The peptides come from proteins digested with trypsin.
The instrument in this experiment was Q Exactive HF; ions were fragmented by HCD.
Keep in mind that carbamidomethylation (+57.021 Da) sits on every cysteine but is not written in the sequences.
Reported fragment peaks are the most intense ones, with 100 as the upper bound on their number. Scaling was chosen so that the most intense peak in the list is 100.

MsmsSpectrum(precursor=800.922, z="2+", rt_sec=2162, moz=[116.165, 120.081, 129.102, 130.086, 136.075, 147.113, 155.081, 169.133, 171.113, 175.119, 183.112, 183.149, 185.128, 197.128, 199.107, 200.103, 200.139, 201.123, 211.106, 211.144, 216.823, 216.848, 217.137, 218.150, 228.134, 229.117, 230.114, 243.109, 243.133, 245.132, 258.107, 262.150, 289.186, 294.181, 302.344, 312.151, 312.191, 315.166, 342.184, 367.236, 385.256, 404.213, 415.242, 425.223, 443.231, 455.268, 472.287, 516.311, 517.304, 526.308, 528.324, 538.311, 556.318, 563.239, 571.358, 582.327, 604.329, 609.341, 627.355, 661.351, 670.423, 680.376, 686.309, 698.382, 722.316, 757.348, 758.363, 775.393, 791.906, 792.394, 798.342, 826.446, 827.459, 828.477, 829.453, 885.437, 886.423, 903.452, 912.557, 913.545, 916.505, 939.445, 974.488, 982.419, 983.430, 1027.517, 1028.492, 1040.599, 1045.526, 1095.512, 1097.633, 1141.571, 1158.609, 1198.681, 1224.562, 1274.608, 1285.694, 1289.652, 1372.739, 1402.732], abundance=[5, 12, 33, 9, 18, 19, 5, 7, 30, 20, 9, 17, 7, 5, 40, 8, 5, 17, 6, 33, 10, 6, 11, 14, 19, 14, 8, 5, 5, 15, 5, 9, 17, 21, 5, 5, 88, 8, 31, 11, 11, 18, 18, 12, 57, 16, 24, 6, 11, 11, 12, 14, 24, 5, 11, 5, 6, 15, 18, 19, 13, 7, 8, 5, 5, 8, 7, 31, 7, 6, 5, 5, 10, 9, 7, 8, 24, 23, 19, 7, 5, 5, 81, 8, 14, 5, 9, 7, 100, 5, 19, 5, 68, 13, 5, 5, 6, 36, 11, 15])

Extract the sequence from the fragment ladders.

Neutral mass 1599.829 Da (precursor m/z 800.922, 2+).

The y series is read from the C-terminus and starts from water plus a proton (19.018):
y1 147.113: +128.095 = K
y2 218.150: +71.037 = A
y3 289.186: +71.036 = A
y4 404.213: +115.027 = D
y6 604.329: +200.116 = a gap that could be L/I + S, or T + V
y7 661.351: +57.022 = G
y8 775.393: +114.042 = N
y9 903.452: +128.059 = Q
y10 974.488: +71.036 = A
y11 1045.526: +71.038 = A
y12 1158.609: +113.083 = L/I
y13 1289.652: +131.043 = M
y14 1402.732: +113.080 = L/I
Difference between MH+ and the last y ion: 198.10 = a gap that could be P + T

Reading the b ions from the N-terminus, with a proton (1.007) as the start:
b2 199.107: +198.100 = a gap that could be P + T
b3 312.191: +113.084 = L/I
b4 443.231: +131.040 = M
b5 556.318: +113.087 = L/I
b6 627.355: +71.037 = A
b8 826.446: +199.091 = a gap that could be A + Q

Putting the steps together: {198.100}LMLAAQNG{200.116}DAAK. This is not a full sequence. L is written for L/I.

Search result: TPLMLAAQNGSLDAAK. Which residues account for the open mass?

TP weighs 198.100, for the gap of 198.100.
SL weighs 200.116, for the gap of 200.116.
Peptide mass: 1599.829 Da (calculated).

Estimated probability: 0.99
Interpreted peaks: y1 = 147.113 | y2 = 218.150 | y3 = 289.186 | y4 = 404.213 | y6 = 604.329 | y7 = 661.351 | y8 = 775.393 | y9 = 903.452 | y10 = 974.488 | y11 = 1045.526 | y12 = 1158.609 | y13 = 1289.652 | y14 = 1402.732 | b2 = 199.107 | b3 = 312.191 | b4 = 443.231 | b5 = 556.318 | b6 = 627.355 | b8 = 826.446 | y1-H2O = 129.102 | y1-NH3 = 130.086 | y2-H2O = 200.139 | y2-NH3 = 201.123 | y8-NH3 = 758.363 | y9-H2O = 885.437 | y9-NH3 = 886.423 | y11-H2O = 1027.517 | y11-NH3 = 1028.492 | b3-H2O = 294.181 | b4-H2O = 425.223 | b5-H2O = 538.311 | b6-H2O = 609.341 | b7-H2O = 680.376 | a2 = 171.113 | a5 = 528.324 | internal PL-CO = 183.149 | internal LA = 185.128 | internal AQ = 200.103 | internal PL = 211.144 | internal LM-CO = 217.137 | internal LD = 229.117 | internal QN = 243.109 | internal LM = 245.132 | internal DAA = 258.107 | internal PLM = 342.184 | internal PLML = 455.268 | internal PLMLA = 526.308